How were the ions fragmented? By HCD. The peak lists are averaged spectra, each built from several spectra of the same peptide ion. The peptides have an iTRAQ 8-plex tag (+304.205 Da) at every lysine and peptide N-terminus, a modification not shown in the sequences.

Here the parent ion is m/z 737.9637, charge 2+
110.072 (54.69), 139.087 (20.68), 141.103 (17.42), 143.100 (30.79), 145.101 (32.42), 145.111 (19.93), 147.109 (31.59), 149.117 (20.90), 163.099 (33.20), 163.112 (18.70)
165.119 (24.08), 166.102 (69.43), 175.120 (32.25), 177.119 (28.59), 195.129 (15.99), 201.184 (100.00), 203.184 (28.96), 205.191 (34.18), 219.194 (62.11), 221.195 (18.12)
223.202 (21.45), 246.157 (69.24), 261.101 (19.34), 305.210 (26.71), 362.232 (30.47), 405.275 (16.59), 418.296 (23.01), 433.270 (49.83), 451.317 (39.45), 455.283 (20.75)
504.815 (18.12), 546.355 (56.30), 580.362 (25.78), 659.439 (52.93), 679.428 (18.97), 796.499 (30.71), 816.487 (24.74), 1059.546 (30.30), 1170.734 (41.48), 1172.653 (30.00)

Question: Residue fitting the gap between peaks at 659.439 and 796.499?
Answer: The spacing of 137.060 matches histidine (H), whose residue mass is 137.059.

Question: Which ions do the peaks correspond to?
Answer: b3 546.36 | H immonium 110.07 | b4 659.44 | b2 433.27 | y1 451.32 | b5 796.50 | b1 362.23 | intact tag 305.21 | y2 580.36 | y4 816.49 | y3 679.43 | a2 405.28

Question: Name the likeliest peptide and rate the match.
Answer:
  GALLHVEK (99%)